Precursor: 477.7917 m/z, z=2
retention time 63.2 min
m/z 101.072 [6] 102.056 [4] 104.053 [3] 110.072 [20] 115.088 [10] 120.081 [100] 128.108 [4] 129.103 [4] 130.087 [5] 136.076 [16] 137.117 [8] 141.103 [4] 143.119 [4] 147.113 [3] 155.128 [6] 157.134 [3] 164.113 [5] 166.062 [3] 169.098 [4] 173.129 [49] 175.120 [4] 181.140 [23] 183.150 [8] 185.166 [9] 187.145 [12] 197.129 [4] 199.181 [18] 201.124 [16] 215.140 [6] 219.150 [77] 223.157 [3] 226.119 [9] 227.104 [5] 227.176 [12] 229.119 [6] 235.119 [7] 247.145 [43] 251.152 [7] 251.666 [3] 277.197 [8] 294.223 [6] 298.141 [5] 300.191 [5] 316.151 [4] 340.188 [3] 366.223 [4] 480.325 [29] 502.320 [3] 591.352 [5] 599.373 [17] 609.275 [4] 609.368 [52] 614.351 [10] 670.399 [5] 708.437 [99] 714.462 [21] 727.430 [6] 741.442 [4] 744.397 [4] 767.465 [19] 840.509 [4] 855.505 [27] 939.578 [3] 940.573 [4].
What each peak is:
mz,ion
120.081,imm F
708.437,y6
219.150,a2
609.368,y5
247.145,b2
480.325,y4
855.505,y7
181.140,y1
201.124,VE-CO internal
277.197,y2-NH3
229.119,VE internal
294.223,y2
591.352,y5-H2O
298.141,VES-H2O internal
300.191,SVL internal
164.113,y1-NH3
102.056,imm E
316.151,VES internal
Putative peptide: VFVESVLR(+6)
Estimated confidence: 99%
Modifications: a heavy SILAC label on R8; Elemental formula: C38[13C]6H73N11O12; Mass error: +4.9 ppm; Bond coverage: 6 of 7; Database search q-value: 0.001; Observed mass: 953.569 Da

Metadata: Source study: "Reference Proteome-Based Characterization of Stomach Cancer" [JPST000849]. Sample organism: Homo sapiens. Sample conditions: strain: SNU-16; material: cells; health: stomach cancer; fraction: fraction 6. The proteins were cleaved with trypsin. MS2 spectra: HCD, acquired on Q Exactive.